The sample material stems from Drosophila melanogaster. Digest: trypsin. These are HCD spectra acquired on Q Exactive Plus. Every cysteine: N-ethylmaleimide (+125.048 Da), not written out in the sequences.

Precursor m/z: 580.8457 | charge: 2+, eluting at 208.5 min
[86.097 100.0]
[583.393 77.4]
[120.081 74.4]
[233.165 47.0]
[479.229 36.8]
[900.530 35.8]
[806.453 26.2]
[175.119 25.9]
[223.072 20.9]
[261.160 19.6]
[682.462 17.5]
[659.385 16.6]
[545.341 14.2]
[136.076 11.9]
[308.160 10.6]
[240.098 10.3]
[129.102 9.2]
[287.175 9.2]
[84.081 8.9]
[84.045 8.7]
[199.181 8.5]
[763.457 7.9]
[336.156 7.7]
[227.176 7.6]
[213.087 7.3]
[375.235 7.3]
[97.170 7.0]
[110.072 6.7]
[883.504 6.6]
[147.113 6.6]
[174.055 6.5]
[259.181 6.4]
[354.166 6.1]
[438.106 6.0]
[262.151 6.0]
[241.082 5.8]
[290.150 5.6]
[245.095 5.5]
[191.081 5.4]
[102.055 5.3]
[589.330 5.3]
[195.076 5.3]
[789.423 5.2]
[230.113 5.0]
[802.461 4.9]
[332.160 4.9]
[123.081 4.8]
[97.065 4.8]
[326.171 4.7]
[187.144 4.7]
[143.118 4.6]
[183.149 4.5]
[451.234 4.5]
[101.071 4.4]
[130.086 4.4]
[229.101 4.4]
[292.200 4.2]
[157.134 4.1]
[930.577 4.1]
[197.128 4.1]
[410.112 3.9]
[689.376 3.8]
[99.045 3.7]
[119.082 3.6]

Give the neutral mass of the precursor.
1159.677 Da. Working: subtract the proton mass 1.00728 from the m/z, then multiply by 2.

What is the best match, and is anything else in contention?
FLW[Dioxidation]VPVVLR - 90%

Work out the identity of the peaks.
imm L/I = 86.097; imm F = 120.081; y1 = 175.119; int VP = 197.128; a2 = 233.165; b2 = 261.160; y5^2+ = 292.200; int LW[Dioxidation] = 332.160; a3 = 451.234; b3 = 479.229; y5 = 583.393; y6 = 682.462; y7-NH3 = 883.504; y7 = 900.530

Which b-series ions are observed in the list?
b2 and b3.

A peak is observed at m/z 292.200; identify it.
For m/z 292.200, the assignment is y5^2+: the last 5 residues (PVVLR), charge 2+.